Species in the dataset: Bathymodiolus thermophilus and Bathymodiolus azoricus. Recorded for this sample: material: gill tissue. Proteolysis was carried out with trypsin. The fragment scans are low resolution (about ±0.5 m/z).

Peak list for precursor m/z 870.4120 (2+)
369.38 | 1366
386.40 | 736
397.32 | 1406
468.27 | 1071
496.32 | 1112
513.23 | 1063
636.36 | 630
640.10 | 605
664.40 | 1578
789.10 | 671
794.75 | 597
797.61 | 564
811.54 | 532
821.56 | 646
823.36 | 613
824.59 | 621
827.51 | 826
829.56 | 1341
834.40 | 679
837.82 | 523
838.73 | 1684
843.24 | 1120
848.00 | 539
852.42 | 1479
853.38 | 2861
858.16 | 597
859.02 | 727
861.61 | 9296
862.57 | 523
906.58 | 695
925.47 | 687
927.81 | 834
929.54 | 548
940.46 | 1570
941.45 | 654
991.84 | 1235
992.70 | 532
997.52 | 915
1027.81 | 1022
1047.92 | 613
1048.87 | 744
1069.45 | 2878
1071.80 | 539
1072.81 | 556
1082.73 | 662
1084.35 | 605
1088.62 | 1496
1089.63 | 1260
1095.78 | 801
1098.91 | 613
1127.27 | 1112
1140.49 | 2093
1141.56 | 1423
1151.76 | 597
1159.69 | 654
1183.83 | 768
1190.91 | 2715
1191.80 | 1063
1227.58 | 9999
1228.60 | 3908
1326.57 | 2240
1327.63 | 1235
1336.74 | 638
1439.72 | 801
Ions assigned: 664.40 -> y5; 940.46 -> y7 +EM(ox); 1069.45 -> y8 +E; 1140.49 -> y9 +A; 1227.58 -> y10 +S; 1326.57 -> y11 +V; 1439.72 -> y12 +I; 513.23 -> b5; 929.54 -> b9; 496.32 -> b5-NH3; 861.61 -> precursor-H2O++; 941.45 -> y7 M+1; 1141.56 -> y9 M+1; 1228.60 -> y10 M+1; 1327.63 -> y11 M+1
Candidate sequences:
* QGDIVSAEEM(ox)FLQEK [99%]
PTMs: oxidation on M10 | Monoisotopic mass: 1738.8084 Da | Precursor error: +0.6 ppm | Explained intensity: 48% | Bonds covered: 8 of 14 | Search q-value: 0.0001 | Measured neutral mass: 1738.809 Da | Order not fixed by the main ion series: Q1-D3, F11-K15